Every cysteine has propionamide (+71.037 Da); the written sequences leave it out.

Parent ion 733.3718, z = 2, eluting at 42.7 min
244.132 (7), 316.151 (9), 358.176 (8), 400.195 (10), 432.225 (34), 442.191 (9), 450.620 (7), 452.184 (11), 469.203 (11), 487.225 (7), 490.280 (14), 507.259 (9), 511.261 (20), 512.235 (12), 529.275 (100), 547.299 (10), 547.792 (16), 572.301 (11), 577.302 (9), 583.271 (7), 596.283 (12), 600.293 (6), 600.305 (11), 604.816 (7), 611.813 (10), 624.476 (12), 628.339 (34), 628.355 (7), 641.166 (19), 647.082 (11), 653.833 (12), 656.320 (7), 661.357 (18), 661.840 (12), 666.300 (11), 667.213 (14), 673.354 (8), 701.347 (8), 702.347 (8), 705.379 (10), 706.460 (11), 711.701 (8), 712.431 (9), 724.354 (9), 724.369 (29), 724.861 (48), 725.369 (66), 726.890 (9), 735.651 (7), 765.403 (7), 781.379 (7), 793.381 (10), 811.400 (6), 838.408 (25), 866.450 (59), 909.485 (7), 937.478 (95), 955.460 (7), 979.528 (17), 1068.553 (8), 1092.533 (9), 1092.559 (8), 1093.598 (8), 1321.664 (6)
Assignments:
- 432.225: y(5)
- 529.275: y(6) +P
- 628.339: y(7) +V
- 765.403: y(8) +H
- 866.450: y(9) +T
- 979.528: y(10) +I
- 547.299: y(11)++ +N
- 604.816: y(12)++ +D
- 1321.664: y(13) +L
- 661.357: y(13)++
- 600.293: b(6)
- 701.347: b(7) +T
- 838.408: b(8) +H
- 937.478: b(9) +V
- 244.132: y(2)-NH3
- 358.176: y(4)-NH3
- 596.283: y(12)-NH3++
- 469.203: b(5)-H2O
- 583.271: b(6)-NH3
- 673.354: a(7)
- 909.485: a(9)
- 724.369: precursor-H2O++
- 724.861: precursor-NH3++
- 316.151: int. SLD
- 725.369: precursor-NH3++ M+1
Peptide call: GSLDNITHVPGGGNK
Probability correct: 0.99
Calculated monoisotopic mass: 1464.7321 Da
Cleavages seen: 9 of 14
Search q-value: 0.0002
Protein match: Microtubule-associated protein tau (MAPT, P10636)
Species: Homo sapiens
Peptide ends: one end was not made by the enzyme

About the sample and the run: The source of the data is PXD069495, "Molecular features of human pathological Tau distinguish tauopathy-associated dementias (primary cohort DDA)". Species: Homo sapiens. Recorded for this sample: material: cerebral cortex; clinical group: Alzheimer disease; extract: sarkosyl-insoluble fraction. Enzymatic digestion was performed using trypsin. Spectra were acquired on timsTOF Pro.